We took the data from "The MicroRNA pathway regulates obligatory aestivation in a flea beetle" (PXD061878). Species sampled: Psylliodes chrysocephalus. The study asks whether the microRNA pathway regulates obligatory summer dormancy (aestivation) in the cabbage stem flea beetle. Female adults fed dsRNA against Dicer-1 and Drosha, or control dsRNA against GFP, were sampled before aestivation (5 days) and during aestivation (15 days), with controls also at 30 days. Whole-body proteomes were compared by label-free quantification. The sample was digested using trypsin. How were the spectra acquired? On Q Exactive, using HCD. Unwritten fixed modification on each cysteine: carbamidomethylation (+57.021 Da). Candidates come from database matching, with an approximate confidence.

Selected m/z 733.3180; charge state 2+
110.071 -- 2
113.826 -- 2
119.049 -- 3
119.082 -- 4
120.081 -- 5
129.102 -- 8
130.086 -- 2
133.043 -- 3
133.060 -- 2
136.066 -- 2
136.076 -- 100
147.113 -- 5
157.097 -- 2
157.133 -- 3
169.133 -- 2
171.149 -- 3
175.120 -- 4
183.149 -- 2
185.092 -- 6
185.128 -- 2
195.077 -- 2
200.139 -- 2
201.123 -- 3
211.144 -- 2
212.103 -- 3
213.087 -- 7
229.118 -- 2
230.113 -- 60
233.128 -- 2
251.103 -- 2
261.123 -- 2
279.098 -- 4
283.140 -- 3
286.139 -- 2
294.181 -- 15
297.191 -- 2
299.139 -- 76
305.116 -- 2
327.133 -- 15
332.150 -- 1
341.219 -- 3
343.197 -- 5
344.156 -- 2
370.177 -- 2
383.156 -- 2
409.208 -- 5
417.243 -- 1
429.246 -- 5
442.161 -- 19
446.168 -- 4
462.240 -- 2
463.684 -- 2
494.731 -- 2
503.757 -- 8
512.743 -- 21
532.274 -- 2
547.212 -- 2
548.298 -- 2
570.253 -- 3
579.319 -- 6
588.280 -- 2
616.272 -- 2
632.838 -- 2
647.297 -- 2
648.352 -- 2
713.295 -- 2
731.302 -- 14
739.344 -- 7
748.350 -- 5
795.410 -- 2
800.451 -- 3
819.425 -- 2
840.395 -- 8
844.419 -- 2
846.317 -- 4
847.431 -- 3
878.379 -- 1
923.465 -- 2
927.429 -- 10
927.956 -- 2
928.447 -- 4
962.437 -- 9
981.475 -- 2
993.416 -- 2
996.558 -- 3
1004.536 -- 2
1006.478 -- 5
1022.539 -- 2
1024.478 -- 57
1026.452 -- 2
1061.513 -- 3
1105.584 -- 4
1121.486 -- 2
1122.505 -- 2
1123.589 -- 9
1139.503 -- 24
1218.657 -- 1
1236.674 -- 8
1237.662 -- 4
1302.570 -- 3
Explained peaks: 147.113 (y(1)); 294.181 (y(2)); 409.208 (y(3)); 579.319 (y(5)); 739.344 (y(6)); 370.177 (y(6)²⁺); 840.395 (y(7)); 927.429 (y(8)); 1024.478 (y(9)); 512.743 (y(9)²⁺); 1139.503 (y(10)); 570.253 (y(10)²⁺); 1302.570 (y(11)); 327.133 (b(2)); 442.161 (b(3)); 129.102 (y(1)-H2O); 130.086 (y(1)-NH3); 1006.478 (y(9)-H2O); 1121.486 (y(10)-H2O); 299.139 (a(2)); 157.097 (internal PS-CO); 185.092 (internal PS); 201.123 (internal LD-CO); 213.087 (internal DP); 229.118 (internal LD); 251.103 (internal YD-CO); 279.098 (internal YD); 286.139 (internal PST); 446.168 (internal PSTC); 616.272 (internal PSTCGL); 120.081 (imm. F); 133.043 (imm. C(cam)); 136.076 (imm. Y)
Match: YYDPSTCGLDFK - 99%
Modified residues: only the fixed ones | Formula: C66H92N14O22S | Calculated mass: 1464.6231 Da | Mass error: -1.1 ppm | Intensity explained: 63% | Protein's organism: Psylliodes chrysocephalus | Measured neutral mass: 1464.621 Da | Residues whose order the peaks leave open: G8-L9